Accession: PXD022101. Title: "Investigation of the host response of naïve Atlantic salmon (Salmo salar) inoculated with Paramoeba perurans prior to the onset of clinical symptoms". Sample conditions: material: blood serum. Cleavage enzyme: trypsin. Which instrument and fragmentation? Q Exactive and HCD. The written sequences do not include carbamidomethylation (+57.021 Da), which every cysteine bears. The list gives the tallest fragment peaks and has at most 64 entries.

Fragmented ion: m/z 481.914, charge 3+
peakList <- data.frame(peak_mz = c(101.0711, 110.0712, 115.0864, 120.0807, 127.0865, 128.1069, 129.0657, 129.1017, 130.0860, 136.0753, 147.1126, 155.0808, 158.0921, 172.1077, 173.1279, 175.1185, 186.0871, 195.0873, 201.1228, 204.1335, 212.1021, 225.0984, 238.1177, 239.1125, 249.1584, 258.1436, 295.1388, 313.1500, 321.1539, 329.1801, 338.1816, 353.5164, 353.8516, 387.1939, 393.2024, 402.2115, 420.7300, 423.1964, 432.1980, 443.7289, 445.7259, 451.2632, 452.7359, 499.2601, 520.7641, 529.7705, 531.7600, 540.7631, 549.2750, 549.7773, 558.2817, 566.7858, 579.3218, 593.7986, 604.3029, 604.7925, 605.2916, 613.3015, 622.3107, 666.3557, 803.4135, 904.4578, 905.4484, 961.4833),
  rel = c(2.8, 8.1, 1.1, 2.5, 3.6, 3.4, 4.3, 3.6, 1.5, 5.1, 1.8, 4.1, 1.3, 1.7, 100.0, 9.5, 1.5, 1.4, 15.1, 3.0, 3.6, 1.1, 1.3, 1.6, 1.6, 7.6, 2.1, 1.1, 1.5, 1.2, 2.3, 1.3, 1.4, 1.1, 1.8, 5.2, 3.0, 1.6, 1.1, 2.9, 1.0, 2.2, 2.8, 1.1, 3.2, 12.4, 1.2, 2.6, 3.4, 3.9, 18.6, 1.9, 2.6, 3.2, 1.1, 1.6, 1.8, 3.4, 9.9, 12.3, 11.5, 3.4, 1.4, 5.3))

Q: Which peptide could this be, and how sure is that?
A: SLGAGPGTHSQLYR
Estimated confidence: 0.99

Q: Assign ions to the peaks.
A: [(101.07, "imm(Q)"), (110.07, "imm(H)"), (127.09, "int(GP-CO)"), (129.07, "int(GA)"), (136.08, "imm(Y)"), (155.08, "int(GP)"), (158.09, "y1-NH3+"), (173.13, "a2+"), (175.12, "y1+"), (186.09, "int(GAG)"), (201.12, "b2+"), (212.10, "int(GPG)"), (225.10, "int(HS)"), (239.11, "int(TH)"), (258.14, "b3+"), (313.15, "int(GPGT)"), (321.15, "y2-NH3+"), (329.18, "b4+"), (338.18, "y2+"), (393.20, "y6-H2O++"), (402.21, "y6++"), (443.73, "y7-H2O++"), (451.26, "y3+"), (452.74, "y7++"), (520.76, "y9-H2O++"), (529.77, "y9++"), (549.28, "y10-H2O++"), (549.78, "y10-H2O++ 13C"), (558.28, "y10++"), (579.32, "y4+"), (593.80, "y11++"), (613.30, "y12-H2O++"), (622.31, "y12++"), (666.36, "y5+"), (803.41, "y6+"), (904.46, "y7+"), (961.48, "y8+")]

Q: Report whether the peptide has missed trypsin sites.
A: Zero.

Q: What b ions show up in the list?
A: b2, b3 and b4.

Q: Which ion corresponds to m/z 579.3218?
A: m/z 579.3218: y4+, the last 4 residues (QLYR), charge 1+.

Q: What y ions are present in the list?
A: y1, y2, y3, y4, y5, y6, y7, y8, y9, y10, y11 and y12.